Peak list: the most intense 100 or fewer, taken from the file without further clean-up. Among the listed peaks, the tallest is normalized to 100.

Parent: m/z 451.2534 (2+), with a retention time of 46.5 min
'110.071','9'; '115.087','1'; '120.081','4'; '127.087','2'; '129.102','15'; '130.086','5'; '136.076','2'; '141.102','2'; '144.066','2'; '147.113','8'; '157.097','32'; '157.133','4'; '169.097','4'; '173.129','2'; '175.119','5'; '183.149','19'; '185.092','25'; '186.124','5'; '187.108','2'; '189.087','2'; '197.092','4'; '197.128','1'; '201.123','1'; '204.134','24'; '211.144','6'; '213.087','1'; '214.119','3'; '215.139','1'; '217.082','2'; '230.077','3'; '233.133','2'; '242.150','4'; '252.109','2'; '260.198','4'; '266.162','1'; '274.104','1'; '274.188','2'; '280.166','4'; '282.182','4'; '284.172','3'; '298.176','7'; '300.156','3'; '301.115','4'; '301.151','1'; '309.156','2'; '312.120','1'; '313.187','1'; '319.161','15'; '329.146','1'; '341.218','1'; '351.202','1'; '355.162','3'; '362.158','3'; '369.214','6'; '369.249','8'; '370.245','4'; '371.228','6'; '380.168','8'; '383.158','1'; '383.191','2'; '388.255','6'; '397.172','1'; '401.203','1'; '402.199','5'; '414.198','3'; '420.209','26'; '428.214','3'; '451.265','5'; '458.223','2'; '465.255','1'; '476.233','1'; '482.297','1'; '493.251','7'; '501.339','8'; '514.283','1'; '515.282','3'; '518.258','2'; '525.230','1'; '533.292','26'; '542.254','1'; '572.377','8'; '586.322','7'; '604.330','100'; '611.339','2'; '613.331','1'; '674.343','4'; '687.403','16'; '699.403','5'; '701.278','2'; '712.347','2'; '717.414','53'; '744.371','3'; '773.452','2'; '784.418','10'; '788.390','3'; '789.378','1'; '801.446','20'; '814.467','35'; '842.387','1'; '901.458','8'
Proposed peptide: SPIALTDGK
ID confidence: 99%
Competing matches: none found
Chemical formula: C39H68N10O14 | Theoretical neutral mass: 900.4916 Da | Share of listed intensity explained: 66% | Backbone bonds with an ion: 8 of 8 | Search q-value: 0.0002 | Measured neutral mass: 900.492 Da | Order taken from the database: none
Fragment assignments:
- y(6), 604.330
- y(7), 717.414
- y(8), 814.467
- a(2), 157.097
- y(4), 420.209
- y(5), 533.292
- b(2), 185.092
- y(2), 204.134
- internal PI-CO, 183.149
- y(3), 319.161
- y(1)-H2O, 129.102
- y(1), 147.113
- b(3), 298.176
- y(6)-H2O, 586.322
- b(4), 369.214
- internal PI, 211.144
- y(2)-H2O, 186.124
- y(4)-H2O, 402.199
- y(7)-H2O, 699.403
- y(1)-NH3, 130.086
- internal PIA, 282.182
- b(3)-H2O, 280.166
- y(5)-H2O, 515.282
- internal PIALTD, 611.339
- y(2)-NH3, 187.108
- internal TD-CO, 189.087
- internal TD, 217.082
- b(5), 482.297
- y(3)-H2O, 301.151
- internal LT-H2O, 197.128
- internal ALTD, 401.203
- internal LT, 215.139
- internal TDG, 274.104
- a(4), 341.218
- b(4)-H2O, 351.202

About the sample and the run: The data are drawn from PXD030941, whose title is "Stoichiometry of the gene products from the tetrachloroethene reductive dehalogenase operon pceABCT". Enzyme used for proteolysis: trypsin. The mass spectrometer used for acquisition was Orbitrap Exploris 480.